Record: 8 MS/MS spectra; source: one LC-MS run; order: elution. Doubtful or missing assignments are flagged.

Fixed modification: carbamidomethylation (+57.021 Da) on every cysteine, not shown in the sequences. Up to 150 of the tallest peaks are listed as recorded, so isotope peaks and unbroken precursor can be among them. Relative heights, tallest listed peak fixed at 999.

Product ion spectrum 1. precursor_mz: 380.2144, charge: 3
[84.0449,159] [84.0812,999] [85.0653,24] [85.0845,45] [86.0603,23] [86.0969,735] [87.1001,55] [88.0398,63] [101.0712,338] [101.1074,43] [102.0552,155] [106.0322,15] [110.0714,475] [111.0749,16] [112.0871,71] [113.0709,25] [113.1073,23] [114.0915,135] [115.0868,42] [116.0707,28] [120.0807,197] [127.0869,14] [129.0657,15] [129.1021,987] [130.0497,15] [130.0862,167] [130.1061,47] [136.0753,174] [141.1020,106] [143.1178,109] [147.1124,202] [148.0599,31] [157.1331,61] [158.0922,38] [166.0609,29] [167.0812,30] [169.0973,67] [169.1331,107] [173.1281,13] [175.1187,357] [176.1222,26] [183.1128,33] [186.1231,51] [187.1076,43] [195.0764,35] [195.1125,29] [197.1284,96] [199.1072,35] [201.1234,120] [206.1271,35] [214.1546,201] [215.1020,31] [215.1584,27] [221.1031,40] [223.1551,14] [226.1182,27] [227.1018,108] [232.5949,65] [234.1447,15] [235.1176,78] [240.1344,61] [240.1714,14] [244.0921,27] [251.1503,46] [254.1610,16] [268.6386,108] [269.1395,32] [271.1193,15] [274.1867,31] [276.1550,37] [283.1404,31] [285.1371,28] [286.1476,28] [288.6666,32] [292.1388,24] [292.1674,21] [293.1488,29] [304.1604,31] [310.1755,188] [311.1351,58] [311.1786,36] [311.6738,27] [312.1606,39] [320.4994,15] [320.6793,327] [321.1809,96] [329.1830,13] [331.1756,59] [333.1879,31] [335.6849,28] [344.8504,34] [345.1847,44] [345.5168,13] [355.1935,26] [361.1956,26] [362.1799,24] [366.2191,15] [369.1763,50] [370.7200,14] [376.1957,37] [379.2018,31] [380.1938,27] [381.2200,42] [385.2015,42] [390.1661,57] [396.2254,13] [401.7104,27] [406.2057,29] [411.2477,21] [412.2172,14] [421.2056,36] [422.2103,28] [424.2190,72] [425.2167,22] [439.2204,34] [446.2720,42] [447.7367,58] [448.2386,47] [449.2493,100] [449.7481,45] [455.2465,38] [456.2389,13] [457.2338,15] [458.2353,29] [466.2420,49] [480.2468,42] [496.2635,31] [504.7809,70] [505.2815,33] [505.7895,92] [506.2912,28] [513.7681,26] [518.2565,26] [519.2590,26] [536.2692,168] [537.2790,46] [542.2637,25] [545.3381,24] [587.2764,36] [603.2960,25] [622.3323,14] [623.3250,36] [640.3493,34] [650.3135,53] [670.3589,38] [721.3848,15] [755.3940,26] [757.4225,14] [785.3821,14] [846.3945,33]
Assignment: QLNLSHGTLR
Reliability: very low
Competing matches: LFDLLYPEK selected as M+1 (very low)
Marked peaks (best match):
175.1187  y1
446.2720  y4
292.1674  y5²⁺
670.3589  y6
335.6849  y6²⁺
449.2493  y8²⁺
505.7895  y9²⁺
158.0922  y1-NH3
186.1231  y3-H2O²⁺
101.0712  a1
214.1546  a2
84.0449  Imm-Q-NH3
86.0969  Imm-L/I
110.0714  Imm-H
112.0871  Imm-R-NH3
87.1001  Imm-L/I+i
111.0749  Imm-H+i
176.1222  y1+i
215.1584  a2+i
449.7481  y8²⁺+i
506.2912  y9²⁺+i

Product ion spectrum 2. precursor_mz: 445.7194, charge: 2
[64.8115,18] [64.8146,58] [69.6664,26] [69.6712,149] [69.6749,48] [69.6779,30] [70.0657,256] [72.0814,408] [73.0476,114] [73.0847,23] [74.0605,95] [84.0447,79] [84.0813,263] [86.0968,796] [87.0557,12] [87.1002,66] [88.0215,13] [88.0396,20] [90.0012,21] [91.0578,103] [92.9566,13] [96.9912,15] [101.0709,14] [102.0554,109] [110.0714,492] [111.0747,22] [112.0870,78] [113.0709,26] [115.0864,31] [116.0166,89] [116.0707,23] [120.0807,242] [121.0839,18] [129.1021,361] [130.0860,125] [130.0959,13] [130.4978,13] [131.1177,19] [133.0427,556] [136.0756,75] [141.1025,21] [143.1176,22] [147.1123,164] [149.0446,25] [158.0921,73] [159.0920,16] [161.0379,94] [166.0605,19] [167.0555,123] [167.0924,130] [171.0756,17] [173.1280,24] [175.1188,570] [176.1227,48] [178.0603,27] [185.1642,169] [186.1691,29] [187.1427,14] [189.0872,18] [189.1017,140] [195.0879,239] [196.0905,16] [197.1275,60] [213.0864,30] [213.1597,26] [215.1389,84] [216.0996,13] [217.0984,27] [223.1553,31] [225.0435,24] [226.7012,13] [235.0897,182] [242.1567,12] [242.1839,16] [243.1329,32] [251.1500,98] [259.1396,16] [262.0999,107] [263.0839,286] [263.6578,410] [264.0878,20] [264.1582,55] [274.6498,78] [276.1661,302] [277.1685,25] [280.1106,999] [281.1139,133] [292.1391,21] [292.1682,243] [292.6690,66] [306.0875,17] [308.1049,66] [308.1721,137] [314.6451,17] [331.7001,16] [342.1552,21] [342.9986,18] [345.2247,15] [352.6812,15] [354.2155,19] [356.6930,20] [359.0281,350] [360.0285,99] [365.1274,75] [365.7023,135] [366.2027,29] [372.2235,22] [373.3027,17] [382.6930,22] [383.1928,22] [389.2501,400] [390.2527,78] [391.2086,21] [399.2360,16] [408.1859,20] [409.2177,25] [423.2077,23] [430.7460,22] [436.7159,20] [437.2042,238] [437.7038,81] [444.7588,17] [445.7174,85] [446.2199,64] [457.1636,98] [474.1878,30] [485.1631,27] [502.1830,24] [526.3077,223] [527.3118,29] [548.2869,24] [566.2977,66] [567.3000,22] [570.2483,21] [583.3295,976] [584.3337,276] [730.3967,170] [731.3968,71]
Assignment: CFGHLTR
Reliability: very high
Competing matches: none
Share of listed intensity explained: 64%
Bonds covered: 6 of 6
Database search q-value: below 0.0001
Taxon: Homo sapiens
Marked peaks:
175.1188  y1
276.1661  y2
389.2501  y3
526.3077  y4
263.6578  y4²⁺
583.3295  y5
292.1682  y5²⁺
730.3967  y6
365.7023  y6²⁺
308.1049  b2
365.1274  b3
502.1830  b4
158.0921  y1-NH3
259.1396  y2-NH3
372.2235  y3-NH3
566.2977  y5-NH3
356.6930  y6-H2O²⁺
133.0427  a1
280.1106  a2
474.1878  a4
436.7159  precursor-H2O²⁺
437.2042  precursor-NH3²⁺
445.7174  precursor²⁺
167.0924  internal-GH-CO
187.1427  internal-LT-CO
195.0879  internal-GH
197.1275  internal-LT-H2O
215.1389  internal-LT
223.1553  internal-HL-CO
251.1500  internal-HL
308.1721  internal-GHL
342.1552  internal-FGH
409.2177  internal-GHLT
74.0605  Imm-T
86.0968  Imm-L/I
110.0714  Imm-H
112.0870  Imm-R-NH3
120.0807  Imm-F
87.1002  Imm-L/I+i
111.0747  Imm-H+i
121.0839  Imm-F+i
176.1227  y1+i
196.0905  internal-GH+i
264.1582  y4²⁺+i
277.1685  y2+i
281.1139  a2+i
292.6690  y5²⁺+i
366.2027  y6²⁺+i
390.2527  y3+i
437.7038  precursor-NH3²⁺+i
446.2199  precursor²⁺+i
527.3118  y4+i
567.3000  y5-NH3+i
584.3337  y5+i
731.3968  y6+i

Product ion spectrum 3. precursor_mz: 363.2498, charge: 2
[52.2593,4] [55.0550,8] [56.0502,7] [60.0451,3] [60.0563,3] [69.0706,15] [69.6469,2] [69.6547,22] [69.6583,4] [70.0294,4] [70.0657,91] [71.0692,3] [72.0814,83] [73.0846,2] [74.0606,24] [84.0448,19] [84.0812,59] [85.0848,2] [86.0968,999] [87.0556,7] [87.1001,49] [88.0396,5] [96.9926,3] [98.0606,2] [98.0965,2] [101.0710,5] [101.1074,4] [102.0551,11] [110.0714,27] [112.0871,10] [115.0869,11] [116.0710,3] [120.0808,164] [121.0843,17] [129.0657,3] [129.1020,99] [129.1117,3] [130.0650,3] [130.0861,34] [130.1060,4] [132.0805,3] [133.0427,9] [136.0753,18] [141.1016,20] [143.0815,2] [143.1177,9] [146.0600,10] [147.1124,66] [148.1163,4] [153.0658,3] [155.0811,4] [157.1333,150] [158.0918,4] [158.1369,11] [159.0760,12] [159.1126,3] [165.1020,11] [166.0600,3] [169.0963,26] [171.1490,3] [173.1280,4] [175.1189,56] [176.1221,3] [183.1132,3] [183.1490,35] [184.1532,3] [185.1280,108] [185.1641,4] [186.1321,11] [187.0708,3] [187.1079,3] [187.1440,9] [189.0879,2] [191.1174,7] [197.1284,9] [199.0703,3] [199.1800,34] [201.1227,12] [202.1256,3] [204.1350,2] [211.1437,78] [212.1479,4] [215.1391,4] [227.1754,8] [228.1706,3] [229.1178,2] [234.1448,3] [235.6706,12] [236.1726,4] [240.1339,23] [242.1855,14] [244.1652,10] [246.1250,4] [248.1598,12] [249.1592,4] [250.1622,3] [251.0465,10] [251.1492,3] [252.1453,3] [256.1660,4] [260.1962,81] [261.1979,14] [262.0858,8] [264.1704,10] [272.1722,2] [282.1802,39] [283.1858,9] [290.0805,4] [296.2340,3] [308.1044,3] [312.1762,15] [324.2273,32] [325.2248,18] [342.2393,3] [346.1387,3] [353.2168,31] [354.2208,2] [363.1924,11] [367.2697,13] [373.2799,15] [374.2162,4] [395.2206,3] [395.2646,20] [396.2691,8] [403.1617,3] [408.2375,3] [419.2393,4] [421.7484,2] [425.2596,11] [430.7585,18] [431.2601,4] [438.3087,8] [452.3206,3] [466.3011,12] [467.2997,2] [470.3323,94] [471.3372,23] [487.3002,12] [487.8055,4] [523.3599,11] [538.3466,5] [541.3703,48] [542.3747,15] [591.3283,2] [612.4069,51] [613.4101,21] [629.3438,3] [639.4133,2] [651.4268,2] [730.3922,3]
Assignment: LAAPLLK
Reliability: very high
Competing matches: none
Share of listed intensity explained: 73%
Bonds covered: 6 of 6
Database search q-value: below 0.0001
Taxon: Homo sapiens
Marked peaks:
147.1124  y1
260.1962  y2
373.2799  y3
470.3323  y4
235.6706  y4²⁺
541.3703  y5
612.4069  y6
185.1280  b2
256.1660  b3
353.2168  b4
466.3011  b5
129.1020  y1-H2O
130.0861  y1-NH3
242.1855  y2-H2O
452.3206  y4-H2O
157.1333  a2
228.1706  a3
325.2248  a4
438.3087  a5
115.0869  internal-AA-CO
141.1016  internal-AP-CO
143.0815  internal-AA
169.0963  internal-AP
183.1490  internal-PL-CO
199.1800  internal-LL-CO
211.1437  internal-PL
227.1754  internal-LL
240.1339  internal-AAP
282.1802  internal-APL
324.2273  internal-PLL
395.2646  internal-APLL
70.0657  Imm-P
84.0812  Imm-K-NH3
86.0968  Imm-L/I
101.1074  Imm-K
71.0692  Imm-P+i
85.0848  Imm-K-NH3+i
87.1001  Imm-L/I+i
148.1163  y1+i
158.1369  a2+i
184.1532  internal-PL-CO+i
186.1321  b2+i
212.1479  internal-PL+i
236.1726  y4²⁺+i
261.1979  y2+i
283.1858  internal-APL+i
354.2208  b4+i
396.2691  internal-APLL+i
467.2997  b5+i
471.3372  y4+i
542.3747  y5+i
613.4101  y6+i

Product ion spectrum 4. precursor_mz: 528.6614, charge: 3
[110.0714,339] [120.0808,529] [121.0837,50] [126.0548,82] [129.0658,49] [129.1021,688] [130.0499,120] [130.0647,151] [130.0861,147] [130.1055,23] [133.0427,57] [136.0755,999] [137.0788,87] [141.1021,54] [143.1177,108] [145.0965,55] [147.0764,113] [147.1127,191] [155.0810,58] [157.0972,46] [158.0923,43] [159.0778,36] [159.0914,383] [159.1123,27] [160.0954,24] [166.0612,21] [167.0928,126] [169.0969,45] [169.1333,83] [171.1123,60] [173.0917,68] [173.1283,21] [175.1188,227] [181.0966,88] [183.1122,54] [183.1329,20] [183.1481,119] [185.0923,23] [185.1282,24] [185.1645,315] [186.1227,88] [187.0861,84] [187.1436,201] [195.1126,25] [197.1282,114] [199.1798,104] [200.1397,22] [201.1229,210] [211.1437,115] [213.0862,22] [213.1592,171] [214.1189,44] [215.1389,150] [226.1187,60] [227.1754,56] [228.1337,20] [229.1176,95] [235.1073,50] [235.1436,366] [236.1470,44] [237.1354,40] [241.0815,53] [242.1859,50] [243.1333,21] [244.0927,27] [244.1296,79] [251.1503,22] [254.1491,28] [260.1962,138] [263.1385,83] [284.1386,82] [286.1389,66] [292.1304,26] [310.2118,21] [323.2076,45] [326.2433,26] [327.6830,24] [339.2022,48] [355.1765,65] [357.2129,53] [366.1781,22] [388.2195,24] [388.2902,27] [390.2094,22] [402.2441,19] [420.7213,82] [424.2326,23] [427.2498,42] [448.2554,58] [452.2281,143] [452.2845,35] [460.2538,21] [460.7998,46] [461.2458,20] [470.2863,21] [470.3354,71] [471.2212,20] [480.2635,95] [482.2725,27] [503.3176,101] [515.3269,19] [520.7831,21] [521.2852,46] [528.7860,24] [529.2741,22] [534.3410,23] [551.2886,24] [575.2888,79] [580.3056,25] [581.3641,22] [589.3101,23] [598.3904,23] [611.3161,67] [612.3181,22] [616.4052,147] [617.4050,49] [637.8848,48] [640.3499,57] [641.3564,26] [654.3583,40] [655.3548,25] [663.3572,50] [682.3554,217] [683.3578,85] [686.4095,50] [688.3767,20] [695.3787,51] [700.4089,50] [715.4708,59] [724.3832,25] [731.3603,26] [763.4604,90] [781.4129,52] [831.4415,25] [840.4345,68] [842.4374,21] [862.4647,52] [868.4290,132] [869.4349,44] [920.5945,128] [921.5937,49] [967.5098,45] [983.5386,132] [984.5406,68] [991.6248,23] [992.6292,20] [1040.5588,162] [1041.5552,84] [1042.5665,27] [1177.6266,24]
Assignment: IVPPWAPPKQPILK
Reliability: very high
Competing matches: none
Share of listed intensity explained: 23%
Bonds covered: 9 of 13
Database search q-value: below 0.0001
Taxon: Homo sapiens
Marked peaks:
147.1127  y1
260.1962  y2
187.1436  y3²⁺
470.3354  y4
598.3904  y5
920.5945  y8
460.7998  y8²⁺
991.6248  y9
637.8848  y11²⁺
686.4095  y12²⁺
213.1592  b2
310.2118  b3
129.1021  y1-H2O
130.0861  y1-NH3
242.1859  y2-H2O
581.3641  y5-NH3
452.2845  y8-NH3²⁺
185.1645  a2
159.0914  Imm-W
160.0954  Imm-W+i
921.5937  y8+i
992.6292  y9+i

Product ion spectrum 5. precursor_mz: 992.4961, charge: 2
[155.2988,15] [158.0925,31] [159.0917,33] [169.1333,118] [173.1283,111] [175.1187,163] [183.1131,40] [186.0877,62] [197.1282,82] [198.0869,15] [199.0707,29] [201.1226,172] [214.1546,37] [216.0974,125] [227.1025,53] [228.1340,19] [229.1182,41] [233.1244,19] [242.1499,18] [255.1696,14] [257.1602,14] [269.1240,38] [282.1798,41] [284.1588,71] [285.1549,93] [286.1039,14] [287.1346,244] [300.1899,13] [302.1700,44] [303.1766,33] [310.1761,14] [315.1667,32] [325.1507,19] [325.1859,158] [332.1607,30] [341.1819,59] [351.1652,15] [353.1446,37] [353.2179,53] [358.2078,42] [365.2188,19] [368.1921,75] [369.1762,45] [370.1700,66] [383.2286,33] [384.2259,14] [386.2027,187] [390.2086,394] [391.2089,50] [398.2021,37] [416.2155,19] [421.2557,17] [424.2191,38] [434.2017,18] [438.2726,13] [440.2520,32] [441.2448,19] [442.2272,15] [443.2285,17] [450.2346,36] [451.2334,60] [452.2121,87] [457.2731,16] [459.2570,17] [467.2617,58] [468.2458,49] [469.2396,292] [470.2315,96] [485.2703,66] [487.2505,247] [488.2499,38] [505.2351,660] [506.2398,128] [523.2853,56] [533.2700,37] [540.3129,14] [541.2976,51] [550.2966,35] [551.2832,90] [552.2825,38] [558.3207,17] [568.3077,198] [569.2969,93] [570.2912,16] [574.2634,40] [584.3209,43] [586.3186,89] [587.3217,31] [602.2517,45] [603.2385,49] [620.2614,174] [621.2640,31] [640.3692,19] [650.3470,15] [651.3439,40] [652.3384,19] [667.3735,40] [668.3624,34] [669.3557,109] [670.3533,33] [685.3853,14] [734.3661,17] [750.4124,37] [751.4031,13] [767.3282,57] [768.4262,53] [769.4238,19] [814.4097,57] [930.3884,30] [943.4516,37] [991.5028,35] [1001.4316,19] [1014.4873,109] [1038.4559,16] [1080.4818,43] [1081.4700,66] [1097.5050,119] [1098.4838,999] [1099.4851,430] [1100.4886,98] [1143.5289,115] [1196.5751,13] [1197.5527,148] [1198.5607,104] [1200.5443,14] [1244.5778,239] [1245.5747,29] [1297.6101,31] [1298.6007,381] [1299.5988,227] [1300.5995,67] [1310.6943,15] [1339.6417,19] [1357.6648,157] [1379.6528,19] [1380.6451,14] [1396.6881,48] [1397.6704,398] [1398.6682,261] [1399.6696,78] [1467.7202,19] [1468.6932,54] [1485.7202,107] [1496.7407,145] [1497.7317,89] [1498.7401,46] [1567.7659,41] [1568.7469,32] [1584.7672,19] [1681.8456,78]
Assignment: TVVGGGSAAGEGEARPSTPQR
Reliability: low
Competing matches: none
Marked peaks:
175.1187  y1
814.4097  y17²⁺
201.1226  b2
300.1899  b3
943.4516  b12
1143.5289  b14
1396.6881  b16
1584.7672  b18
1681.8456  b19
158.0925  y1-NH3
570.2912  y5-H2O
183.1131  b2-H2O
282.1798  b3-H2O
1379.6528  b16-NH3
1567.7659  b18-NH3
173.1283  a2
1380.6451  b16-NH3+i
Another precursor seems to contribute: SSEPVQLTEAETEYFVR (2+), giving y3 421.2557, y4 584.3209, y8 1014.4873, y10 1244.5778, y11 1357.6648, y12 1485.7202

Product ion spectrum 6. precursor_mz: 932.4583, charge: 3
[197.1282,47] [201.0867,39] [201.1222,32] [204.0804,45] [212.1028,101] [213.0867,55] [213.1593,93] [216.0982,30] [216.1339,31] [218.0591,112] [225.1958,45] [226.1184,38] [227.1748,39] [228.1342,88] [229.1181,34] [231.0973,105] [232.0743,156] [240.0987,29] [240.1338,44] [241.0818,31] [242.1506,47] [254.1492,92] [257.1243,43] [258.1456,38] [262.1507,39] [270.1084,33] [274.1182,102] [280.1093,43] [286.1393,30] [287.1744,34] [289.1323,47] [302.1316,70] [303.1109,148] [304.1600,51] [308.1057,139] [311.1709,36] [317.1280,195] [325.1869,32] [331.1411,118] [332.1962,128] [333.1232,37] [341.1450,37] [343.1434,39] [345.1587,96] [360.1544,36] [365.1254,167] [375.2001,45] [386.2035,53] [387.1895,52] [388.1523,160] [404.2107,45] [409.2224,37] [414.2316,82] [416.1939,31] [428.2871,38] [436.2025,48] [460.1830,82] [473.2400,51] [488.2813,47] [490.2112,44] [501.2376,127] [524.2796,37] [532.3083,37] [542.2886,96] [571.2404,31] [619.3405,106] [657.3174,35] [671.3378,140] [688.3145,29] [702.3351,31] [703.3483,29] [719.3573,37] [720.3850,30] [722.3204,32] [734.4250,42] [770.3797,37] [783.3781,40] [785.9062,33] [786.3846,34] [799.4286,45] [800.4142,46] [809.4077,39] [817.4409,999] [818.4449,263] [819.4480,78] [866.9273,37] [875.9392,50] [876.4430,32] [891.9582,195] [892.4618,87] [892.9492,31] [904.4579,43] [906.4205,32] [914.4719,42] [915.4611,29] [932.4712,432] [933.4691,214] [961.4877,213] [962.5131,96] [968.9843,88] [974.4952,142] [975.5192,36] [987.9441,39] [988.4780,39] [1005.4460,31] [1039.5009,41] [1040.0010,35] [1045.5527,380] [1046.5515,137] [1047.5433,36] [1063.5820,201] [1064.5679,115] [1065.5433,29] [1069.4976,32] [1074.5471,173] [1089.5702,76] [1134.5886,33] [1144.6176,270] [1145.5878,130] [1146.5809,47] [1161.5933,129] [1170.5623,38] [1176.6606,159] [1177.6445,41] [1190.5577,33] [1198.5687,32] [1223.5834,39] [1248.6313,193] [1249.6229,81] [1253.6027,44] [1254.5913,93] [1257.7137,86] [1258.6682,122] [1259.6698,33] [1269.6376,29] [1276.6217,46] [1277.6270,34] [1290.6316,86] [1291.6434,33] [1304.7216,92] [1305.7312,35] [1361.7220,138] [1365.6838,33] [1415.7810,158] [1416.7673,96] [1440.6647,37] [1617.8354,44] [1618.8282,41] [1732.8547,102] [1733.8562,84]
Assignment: ALFCGVACALDSDGTLVLDPTSKQEK
Reliability: very high
Competing matches: none
Share of listed intensity explained: 40%
Bonds covered: 14 of 25
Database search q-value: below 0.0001
Taxon: Homo sapiens
Marked peaks:
404.2107  y3
532.3083  y4
619.3405  y5
720.3850  y6
817.4409  y7
409.2224  y7²⁺
1045.5527  y9
1144.6176  y10
1257.7137  y11
1415.7810  y13
1617.8354  y15
809.4077  y15²⁺
1732.8547  y16
866.9273  y16²⁺
1074.5471  y20²⁺
332.1962  b3
719.3573  b7
258.1456  y2-H2O
386.2035  y3-H2O
387.1895  y3-NH3
703.3483  y6-NH3
799.4286  y7-H2O
800.4142  y7-NH3
914.4719  y8-H2O
1223.5834  y23-H2O²⁺
228.1342  internal-GVA
286.1393  internal-PTS
303.1109  internal-ACA
317.1280  internal-CGV
331.1411  internal-VAC
345.1587  internal-CAL
365.1254  internal-FCG
414.2316  internal-PTSK
416.1939  internal-ACAL
460.1830  internal-CALD
542.2886  internal-PTSKQ
671.3378  internal-PTSKQE
818.4449  y7+i
819.4480  y7+2i
1046.5515  y9+i
1618.8282  y15+i
1733.8562  y16+i

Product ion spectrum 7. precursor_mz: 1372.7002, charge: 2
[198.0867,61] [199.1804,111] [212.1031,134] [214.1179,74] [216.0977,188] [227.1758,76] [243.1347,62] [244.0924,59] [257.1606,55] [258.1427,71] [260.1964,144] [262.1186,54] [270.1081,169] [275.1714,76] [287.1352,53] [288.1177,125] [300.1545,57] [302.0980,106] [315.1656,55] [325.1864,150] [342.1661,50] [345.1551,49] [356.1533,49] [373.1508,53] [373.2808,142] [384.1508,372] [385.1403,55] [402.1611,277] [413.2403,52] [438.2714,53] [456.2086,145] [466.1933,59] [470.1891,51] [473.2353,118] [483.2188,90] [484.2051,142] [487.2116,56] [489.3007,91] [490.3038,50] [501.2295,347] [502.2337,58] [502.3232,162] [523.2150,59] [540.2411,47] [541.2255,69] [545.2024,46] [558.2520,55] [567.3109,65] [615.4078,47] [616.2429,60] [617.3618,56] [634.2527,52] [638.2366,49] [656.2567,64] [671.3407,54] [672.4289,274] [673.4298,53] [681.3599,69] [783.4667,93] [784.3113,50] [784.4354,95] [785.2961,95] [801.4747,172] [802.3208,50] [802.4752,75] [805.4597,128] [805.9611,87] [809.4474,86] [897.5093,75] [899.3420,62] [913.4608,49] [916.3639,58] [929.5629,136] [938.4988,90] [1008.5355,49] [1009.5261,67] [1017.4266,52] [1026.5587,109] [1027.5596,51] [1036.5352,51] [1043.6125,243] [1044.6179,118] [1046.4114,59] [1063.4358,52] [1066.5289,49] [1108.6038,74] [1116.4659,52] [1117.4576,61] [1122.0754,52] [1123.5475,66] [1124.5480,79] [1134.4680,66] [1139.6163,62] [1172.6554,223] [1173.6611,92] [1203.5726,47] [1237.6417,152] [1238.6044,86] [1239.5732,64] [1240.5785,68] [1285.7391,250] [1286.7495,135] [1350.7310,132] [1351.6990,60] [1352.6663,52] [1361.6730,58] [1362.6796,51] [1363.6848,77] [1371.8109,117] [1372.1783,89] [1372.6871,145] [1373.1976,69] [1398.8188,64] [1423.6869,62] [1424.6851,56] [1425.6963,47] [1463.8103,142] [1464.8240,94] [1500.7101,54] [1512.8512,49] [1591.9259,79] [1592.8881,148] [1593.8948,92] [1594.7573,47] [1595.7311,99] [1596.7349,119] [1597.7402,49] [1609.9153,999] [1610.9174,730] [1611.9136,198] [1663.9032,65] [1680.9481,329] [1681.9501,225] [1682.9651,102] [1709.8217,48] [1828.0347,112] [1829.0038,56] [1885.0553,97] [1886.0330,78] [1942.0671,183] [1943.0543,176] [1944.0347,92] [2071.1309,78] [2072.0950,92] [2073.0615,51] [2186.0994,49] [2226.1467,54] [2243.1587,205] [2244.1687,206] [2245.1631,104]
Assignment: no reliable match

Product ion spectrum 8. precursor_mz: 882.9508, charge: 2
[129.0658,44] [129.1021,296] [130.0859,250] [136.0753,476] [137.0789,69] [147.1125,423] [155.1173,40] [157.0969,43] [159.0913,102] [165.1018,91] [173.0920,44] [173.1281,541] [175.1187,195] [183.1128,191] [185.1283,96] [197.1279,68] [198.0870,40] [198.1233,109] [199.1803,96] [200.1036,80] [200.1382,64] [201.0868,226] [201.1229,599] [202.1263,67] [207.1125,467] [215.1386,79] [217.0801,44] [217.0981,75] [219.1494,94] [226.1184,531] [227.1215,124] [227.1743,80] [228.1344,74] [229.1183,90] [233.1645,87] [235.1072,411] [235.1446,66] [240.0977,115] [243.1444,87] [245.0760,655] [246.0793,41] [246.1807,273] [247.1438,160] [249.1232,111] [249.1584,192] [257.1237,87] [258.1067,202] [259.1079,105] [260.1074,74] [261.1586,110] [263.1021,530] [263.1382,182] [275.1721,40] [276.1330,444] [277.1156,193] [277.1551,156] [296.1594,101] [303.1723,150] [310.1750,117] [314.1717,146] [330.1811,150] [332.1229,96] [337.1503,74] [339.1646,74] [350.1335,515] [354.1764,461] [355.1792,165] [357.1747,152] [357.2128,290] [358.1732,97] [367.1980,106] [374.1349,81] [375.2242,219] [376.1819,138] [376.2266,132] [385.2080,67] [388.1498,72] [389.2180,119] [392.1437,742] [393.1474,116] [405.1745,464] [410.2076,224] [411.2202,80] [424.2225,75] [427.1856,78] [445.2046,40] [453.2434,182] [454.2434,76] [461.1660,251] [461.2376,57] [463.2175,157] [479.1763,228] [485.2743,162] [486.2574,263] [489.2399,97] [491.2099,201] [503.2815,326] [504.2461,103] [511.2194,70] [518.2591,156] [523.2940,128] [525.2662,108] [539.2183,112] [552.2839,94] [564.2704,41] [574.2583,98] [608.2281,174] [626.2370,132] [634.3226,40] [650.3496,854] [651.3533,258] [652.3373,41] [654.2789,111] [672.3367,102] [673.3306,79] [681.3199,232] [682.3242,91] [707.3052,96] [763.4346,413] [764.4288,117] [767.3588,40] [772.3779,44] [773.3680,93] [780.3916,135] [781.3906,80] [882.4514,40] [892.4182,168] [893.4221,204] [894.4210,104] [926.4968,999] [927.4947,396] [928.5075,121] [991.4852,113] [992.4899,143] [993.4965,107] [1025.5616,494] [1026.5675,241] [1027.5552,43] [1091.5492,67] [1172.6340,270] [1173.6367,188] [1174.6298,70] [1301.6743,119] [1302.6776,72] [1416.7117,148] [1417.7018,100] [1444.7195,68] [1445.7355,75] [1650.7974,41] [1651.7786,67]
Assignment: ISFDEFVYIFQEVK selected as M+1
Reliability: high
Competing matches: none
Share of listed intensity explained: 50%
Bonds covered: 13 of 13
Marked peaks:
147.1125  y1
246.1807  y2
375.2242  y3
503.2815  y4
650.3496  y5
763.4346  y6
926.4968  y7
1025.5616  y8
1172.6340  y9
1301.6743  y10
1416.7117  y11
1650.7974  y13
201.1229  b2
463.2175  b4
129.1021  y1-H2O
130.0859  y1-NH3
357.2128  y3-H2O
485.2743  y4-H2O
486.2574  y4-NH3
183.1128  b2-H2O
330.1811  b3-H2O
445.2046  b4-H2O
173.1281  a2
882.4514  precursor²⁺
332.1229  internal-SFD-H2O
339.1646  internal-QEV-H2O
350.1335  internal-SFD
357.1747  internal-QEV
374.1349  internal-FDE-H2O
389.2180  internal-IFQ
392.1437  internal-FDE
405.1745  internal-FQE
410.2076  internal-FVY
424.2225  internal-YIF
479.1763  internal-SFDE
491.2099  internal-DEFV
504.2461  internal-FQEV
518.2591  internal-IFQE
523.2940  internal-FVYI
552.2839  internal-YIFQ
136.0753  Imm-Y
137.0789  Imm-Y+i
202.1263  b2+i
393.1474  internal-FDE+i
651.3533  y5+i
927.4947  y7+i
1026.5675  y8+i
1173.6367  y9+i
1174.6298  y9+2i
1302.6776  y10+i

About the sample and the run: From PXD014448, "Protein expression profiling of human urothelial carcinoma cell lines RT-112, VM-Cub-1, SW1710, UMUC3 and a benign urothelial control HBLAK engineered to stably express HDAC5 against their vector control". The sample was prepared from Homo sapiens. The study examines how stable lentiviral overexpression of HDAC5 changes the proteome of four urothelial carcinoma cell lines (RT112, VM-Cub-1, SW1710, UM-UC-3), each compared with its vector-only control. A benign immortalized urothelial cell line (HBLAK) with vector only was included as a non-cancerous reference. Peptides were produced with trypsin as the protease. Recorded with HCD fragmentation (instrument: Q Exactive).